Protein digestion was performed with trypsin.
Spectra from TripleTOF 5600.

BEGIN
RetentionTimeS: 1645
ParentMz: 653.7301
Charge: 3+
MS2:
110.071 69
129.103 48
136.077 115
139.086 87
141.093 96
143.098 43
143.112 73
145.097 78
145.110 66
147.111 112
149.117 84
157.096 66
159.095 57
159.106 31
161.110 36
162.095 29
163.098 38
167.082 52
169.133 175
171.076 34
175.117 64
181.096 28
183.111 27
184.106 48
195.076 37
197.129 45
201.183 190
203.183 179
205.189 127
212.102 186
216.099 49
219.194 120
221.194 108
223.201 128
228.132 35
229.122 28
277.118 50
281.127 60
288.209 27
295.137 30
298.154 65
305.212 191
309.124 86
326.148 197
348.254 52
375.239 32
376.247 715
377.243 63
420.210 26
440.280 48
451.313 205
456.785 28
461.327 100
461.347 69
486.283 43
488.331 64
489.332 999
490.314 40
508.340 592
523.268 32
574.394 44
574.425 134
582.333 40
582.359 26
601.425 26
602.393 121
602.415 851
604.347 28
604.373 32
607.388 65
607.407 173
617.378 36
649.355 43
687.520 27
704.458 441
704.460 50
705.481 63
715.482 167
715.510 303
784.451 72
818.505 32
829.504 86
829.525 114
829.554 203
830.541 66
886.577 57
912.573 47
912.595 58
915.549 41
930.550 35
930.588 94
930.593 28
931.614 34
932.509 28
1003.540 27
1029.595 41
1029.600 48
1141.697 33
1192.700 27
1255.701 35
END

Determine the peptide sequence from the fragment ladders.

The precursor is at m/z 653.7301, its charge is 3+, and its neutral mass is 1958.168 Da.

The y ladder begins at 19.018 (water plus a proton) and is read from the C-terminus:
y1 451.313: +432.295 = K(+304.21)
y2 508.340: +57.027 = G
y3 607.407: +99.067 = V
y4 704.460: +97.053 = P
y5 818.505: +114.045 = N
y7 1029.600: +211.095 = a gap, perhaps N + P
The gap from the last y ion to the whole peptide (MH+) is 929.58, which corresponds to residues not identified by this step

b ions in order from the N-terminus, measured from a proton (1.007):
b1 376.247: +375.240 = A with the terminal +304.21
b2 489.332: +113.085 = L/I
b3 602.415: +113.083 = L/I
b4 715.510: +113.095 = L/I
b5 829.554: +114.044 = N
b6 930.593: +101.039 = T
b8 1141.697: +211.104 = a gap, perhaps N + P

What the steps support is [+304.2054]-ALLLNT[211.104 Da]NPVGK[+304.2054]; they leave the rest open. Each L may be isoleucine.

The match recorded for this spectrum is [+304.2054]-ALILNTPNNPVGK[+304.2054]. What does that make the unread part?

211.104 Da is PN, whose residues add up to 211.096.
The peptide's calculated mass is 1958.177 Da.

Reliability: confident
Ion assignments: {"internal VG-CO": 129.10, "internal VG": 157.10, "internal PV-CO": 169.13, "internal PV": 197.13, "internal PN": 212.10, "internal NT": 216.10, "intact tag": 305.21, "internal PNN": 326.15, "a1+": 348.25, "b1+": 376.25, "y1+": 451.31, "a2+": 461.35, "b2+": 489.33, "y2+": 508.34, "a3+": 574.43, "b3+": 602.42, "y3+": 607.41, "y4+": 704.46, "b4+": 715.51, "y5+": 818.51, "b5+": 829.55, "b6-H2O+": 912.57, "b6+": 930.59, "y7+": 1029.60, "b8+": 1141.70}